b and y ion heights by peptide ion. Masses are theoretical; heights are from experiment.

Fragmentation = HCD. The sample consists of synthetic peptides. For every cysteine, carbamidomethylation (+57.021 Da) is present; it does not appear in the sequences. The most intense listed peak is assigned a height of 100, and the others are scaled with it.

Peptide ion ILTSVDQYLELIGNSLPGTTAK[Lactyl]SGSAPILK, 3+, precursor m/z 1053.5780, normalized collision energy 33
147.113   12% = y1
227.175   21% = b2
260.197   13% = y2
470.334   38% = y4
541.371   9% = y5
629.350   7% = b6
685.424   15% = y7
700.393   35% = y14^2
772.456   27% = y8
972.572   21% = y9
1043.609   15% = y10
1144.657   9% = y11
1162.599   31% = b10
1275.683   16% = b11
1302.726   13% = y13
1399.779   100% = y14

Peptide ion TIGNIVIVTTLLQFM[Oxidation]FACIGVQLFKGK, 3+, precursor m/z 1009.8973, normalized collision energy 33
147.113   100% = y1
215.139   34% = b2
272.160   85% = b3
386.203   39% = b4
499.287   27% = b5
598.356   25% = b6
711.440   74% = b7
810.508   40% = b8

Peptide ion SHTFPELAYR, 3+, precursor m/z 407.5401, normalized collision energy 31
175.119   46% = y1
205.113   3% = y3^2
225.098   28% = b2
261.655   2% = y4^2
285.637   7% = b5^2
326.146   25% = b3
326.177   1% = y5^2
338.182   34% = y2
350.158   2% = b6^2
374.703   5% = y6^2
409.219   100% = y3
448.237   1% = y7^2
473.214   53% = b4
522.303   58% = y4
570.267   3% = b5
651.346   13% = y5
699.310   30% = b6
748.399   1% = y6
812.394   2% = b7

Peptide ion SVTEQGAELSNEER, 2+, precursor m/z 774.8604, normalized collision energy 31
175.119   87% = y1
187.108   67% = b2
288.155   31% = b3
304.162   26% = y2
417.198   16% = b4
433.204   9% = y3
545.257   3% = b5
547.247   15% = y4
566.765   12% = y10^2
602.278   6% = b6
634.279   54% = y5
681.810   6% = y12^2
731.344   2% = y13^2
747.363   43% = y6
802.358   1% = b8
876.406   52% = y7
947.443   26% = y8
1004.464   100% = y9
1116.517   18% = b11
1132.523   45% = y10
1261.566   23% = y11
1362.613   19% = y12
1461.682   1% = y13

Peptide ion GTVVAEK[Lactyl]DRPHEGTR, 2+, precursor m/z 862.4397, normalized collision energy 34
159.076   5% = b2
175.119   34% = y1
258.145   26% = b3
276.167   3% = y2
333.188   61% = y3
357.213   15% = b4
426.725   100% = y7^2
428.250   7% = b5
462.231   9% = y4
484.239   4% = y8^2
557.293   6% = b6
584.297   35% = y9^2
599.290   4% = y5
631.828   2% = b11^2
648.818   3% = y10^2
684.337   5% = y11^2
696.342   72% = y6
696.349   72% = b12^2
724.860   3% = b13^2
733.871   6% = y12^2
757.409   3% = b7
775.384   7% = b14^2
783.405   4% = y13^2
852.443   41% = y7
872.436   13% = b8
967.470   3% = y8
1028.537   28% = b9
1125.590   2% = b10
1167.587   1% = y9
1262.649   9% = b11
1367.666   5% = y11
1391.691   33% = b12
1448.713   2% = b13
1466.735   3% = y12
1549.760   10% = b14

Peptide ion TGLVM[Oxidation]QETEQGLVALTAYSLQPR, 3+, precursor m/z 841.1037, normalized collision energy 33
159.076   10% = b2
175.119   50% = y1
272.160   6% = b3
272.172   45% = y2
371.229   12% = b4
400.230   23% = y3
513.314   18% = y4
600.346   41% = y5
646.323   12% = b6
763.410   87% = y6
775.365   13% = b7
834.447   67% = y7
935.495   100% = y8
1005.456   7% = b9
1048.579   41% = y9
1119.616   56% = y10
1133.514   11% = b10
1190.536   63% = b11
1218.684   13% = y11
1303.620   26% = b12

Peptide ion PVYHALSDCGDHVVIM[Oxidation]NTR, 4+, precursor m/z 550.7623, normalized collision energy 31
175.119   98% = y1
197.128   59% = b2
249.129   71% = b4^2
269.126   11% = y4^2
276.167   8% = y2
284.648   78% = b5^2
325.668   2% = y5^2
329.180   26% = y8^3
341.190   29% = b6^2
360.192   8% = b3
384.706   11% = b7^2
390.210   21% = y3
493.266   26% = y8^2
497.251   71% = b4
507.226   5% = y13^3
537.245   46% = y4
550.745   5% = b10^2
555.268   9% = b15^3
568.288   100% = b5
579.290   12% = y10^2
608.259   1% = b11^2
650.329   45% = y5
675.977   11% = b18^3
749.397   73% = y6
768.404   28% = b7
832.398   3% = b15^2
848.466   30% = y7
883.431   9% = b8
1043.462   5% = b9
1051.991   3% = y18^2
1100.483   2% = b10
1157.573   4% = y10

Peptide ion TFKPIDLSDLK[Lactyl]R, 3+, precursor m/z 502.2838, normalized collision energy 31
175.119   36% = y1
244.663   7% = y3^2
249.123   12% = b2
294.181   1% = b5^2
302.177   5% = y4^2
345.693   3% = y5^2
351.695   11% = b6^2
375.235   34% = y2
377.218   8% = b3
408.237   2% = b7^2
451.753   1% = b8^2
474.271   7% = b4
488.319   65% = y3
509.266   4% = b9^2
516.290   1% = y8^2
564.817   1% = y9^2
587.355   6% = b5
603.346   71% = y4
628.864   12% = y10^2
690.378   100% = y5
702.382   49% = b6
803.462   13% = y6
815.466   10% = b7
902.498   1% = b8
918.489   9% = y7
1017.525   3% = b9
1031.573   2% = y8
1128.626   9% = y9
1130.609   1% = b10

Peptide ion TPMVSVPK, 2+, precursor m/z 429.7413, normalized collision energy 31
147.113   13% = y1
199.108   17% = b2
244.166   70% = y2
265.171   1% = y5^2
330.148   7% = b3
330.691   2% = y6^2
343.234   4% = y3
379.217   100% = y7^2
430.266   44% = y4
516.249   2% = b5
529.334   29% = y5
615.317   3% = b6
660.375   37% = y6
712.370   1% = b7
757.428   12% = y7